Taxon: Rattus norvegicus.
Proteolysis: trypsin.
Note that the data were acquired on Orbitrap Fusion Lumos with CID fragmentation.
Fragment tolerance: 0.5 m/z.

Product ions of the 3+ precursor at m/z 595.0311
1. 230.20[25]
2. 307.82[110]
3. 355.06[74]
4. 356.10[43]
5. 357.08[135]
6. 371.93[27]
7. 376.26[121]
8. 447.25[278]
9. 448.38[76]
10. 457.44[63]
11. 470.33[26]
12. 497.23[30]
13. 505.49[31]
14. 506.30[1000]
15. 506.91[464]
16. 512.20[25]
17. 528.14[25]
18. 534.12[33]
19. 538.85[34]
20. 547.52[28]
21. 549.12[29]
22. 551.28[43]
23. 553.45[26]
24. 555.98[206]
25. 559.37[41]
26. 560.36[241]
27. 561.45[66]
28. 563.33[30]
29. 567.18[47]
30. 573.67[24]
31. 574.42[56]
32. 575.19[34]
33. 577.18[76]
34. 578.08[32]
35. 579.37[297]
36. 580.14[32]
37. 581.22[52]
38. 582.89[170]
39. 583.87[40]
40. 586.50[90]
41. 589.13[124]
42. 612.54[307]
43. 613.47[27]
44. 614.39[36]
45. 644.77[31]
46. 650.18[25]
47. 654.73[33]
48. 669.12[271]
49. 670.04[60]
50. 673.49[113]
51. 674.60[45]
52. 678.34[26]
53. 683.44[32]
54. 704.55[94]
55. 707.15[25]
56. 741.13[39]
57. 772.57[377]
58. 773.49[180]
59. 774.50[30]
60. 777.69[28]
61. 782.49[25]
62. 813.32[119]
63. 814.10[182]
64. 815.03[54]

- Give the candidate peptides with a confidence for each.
  [+229.1629]-LRDQGPDVLLAK[+229.1629] [confident]

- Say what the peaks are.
  307.82 b3++; 376.26 y1; 447.25 y2; 448.38 y2 13C; 506.30 b7++; 555.98 b8++; 560.36 y3; 561.45 y3 13C; 589.13 prec-H2O+++; 612.54 b9++; 614.39 b3; 669.12 b10++; 673.49 y4; 674.60 y4 13C; 704.55 b11++; 772.57 y5; 773.49 y5 13C